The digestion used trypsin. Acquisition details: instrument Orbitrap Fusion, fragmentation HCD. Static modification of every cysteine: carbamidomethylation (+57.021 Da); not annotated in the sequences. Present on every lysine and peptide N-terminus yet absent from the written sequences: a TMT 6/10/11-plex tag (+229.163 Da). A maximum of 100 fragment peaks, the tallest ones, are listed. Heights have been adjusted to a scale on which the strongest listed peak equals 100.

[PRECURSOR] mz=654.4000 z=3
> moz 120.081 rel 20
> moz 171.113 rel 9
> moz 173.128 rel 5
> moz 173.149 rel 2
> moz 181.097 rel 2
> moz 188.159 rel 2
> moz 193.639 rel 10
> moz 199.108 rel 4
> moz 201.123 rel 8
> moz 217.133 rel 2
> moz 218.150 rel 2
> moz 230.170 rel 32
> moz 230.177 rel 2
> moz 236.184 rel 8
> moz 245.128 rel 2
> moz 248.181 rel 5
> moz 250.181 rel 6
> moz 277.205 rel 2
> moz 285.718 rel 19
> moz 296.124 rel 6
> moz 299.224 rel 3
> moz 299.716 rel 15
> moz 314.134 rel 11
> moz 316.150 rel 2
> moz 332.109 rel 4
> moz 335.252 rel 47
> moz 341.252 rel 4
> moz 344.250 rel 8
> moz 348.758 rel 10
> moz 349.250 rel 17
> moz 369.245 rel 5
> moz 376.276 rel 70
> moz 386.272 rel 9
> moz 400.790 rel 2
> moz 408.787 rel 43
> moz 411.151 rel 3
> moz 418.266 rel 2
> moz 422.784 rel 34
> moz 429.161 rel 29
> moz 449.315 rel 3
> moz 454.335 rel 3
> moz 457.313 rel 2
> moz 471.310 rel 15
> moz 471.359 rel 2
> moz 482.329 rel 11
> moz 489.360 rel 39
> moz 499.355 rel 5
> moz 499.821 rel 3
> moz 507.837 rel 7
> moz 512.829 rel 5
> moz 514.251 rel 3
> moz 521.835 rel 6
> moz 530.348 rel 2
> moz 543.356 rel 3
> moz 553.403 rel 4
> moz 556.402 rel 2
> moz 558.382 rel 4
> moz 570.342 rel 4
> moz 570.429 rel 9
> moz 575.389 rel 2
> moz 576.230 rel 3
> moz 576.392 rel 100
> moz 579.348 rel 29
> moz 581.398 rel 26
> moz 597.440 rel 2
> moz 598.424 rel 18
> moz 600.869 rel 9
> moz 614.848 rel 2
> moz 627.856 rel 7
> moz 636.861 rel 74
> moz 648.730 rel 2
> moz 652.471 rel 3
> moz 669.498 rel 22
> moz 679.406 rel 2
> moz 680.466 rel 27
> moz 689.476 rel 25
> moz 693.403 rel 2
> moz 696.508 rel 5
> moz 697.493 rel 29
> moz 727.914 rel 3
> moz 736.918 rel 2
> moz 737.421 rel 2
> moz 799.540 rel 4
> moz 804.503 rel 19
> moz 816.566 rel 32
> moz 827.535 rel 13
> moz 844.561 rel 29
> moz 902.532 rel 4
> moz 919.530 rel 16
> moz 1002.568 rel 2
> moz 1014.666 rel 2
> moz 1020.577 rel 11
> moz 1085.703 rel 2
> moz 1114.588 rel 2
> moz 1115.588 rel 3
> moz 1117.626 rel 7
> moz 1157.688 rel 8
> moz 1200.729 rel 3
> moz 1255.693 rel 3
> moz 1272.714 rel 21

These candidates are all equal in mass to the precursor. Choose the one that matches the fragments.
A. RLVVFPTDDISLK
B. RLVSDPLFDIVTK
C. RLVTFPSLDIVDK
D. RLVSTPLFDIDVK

Final answer: A, RLVVFPTDDISLK.

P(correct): 99%
Marked peaks: y1+ = 376.28, y2+ = 489.36, y3+ = 576.39, y4+ = 689.48, y5+ = 804.50, y6+ = 919.53, y7+ = 1020.58, y8+ = 1117.63, b1+ = 386.27, b1++ = 193.64, b2+ = 499.36, b2++ = 250.18, b3+ = 598.42, b3++ = 299.72, b4+ = 697.49, b4++ = 349.25, b5+ = 844.56, b5++ = 422.78, b6++ = 471.31, b7++ = 521.84, b8+ = 1157.69, b8++ = 579.35, b9+ = 1272.71, b9++ = 636.86, b10++ = 693.40, b11++ = 736.92, y3-H2O+ = 558.38, y7-H2O+ = 1002.57, b2-NH3+ = 482.33, b3-NH3+ = 581.40, b4-NH3+ = 680.47, b5-NH3+ = 827.54, b7-H2O++ = 512.83, b8-H2O++ = 570.34, b9-NH3+ = 1255.69, b9-H2O++ = 627.86, b11-H2O++ = 727.91, a2+ = 471.36, a3+ = 570.43, a4+ = 669.50, a5+ = 816.57, parent-NH3+++ = 648.73, PT-CO internal = 171.11, IS-CO internal = 173.13, PT-H2O internal = 181.10, PT internal = 199.11, IS internal = 201.12, FP-CO internal = 217.13, FP internal = 245.13, PTD-H2O internal = 296.12, PTD internal = 314.13, DIS internal = 316.15, TDD internal = 332.11, PTDD internal = 429.16, immonium F = 120.08, whole tag = 230.17, b11++ M+1 = 737.42